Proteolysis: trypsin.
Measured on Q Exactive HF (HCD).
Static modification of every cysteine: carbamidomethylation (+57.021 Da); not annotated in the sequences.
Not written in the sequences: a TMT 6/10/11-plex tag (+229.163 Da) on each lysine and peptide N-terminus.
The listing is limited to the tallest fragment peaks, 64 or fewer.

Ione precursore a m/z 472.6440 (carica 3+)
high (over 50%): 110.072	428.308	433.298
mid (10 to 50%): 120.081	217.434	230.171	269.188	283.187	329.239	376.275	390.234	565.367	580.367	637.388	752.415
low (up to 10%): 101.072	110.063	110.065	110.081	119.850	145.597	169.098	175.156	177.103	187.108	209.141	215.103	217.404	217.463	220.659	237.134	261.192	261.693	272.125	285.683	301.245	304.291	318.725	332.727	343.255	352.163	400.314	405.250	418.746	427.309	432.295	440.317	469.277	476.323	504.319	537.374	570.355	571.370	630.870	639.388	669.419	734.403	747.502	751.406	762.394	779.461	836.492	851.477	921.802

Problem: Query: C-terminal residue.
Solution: Lysine, symbol K.

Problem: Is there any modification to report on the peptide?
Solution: Negative.

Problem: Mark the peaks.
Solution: 110.072 [immonium H], 230.171 [cleaved tag], 285.683 [y3²⁺], 343.255 [b1], 376.275 [y1], 405.250 [int(PPPL)], 433.298 [y2], 504.319 [int(PPPLV)], 570.355 [y3], 669.419 [y4], 747.502 [b5]

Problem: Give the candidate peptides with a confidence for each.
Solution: IPPPLVHGK
Est. probability: 0.99
Not ruled out: none

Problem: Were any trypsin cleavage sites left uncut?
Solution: No.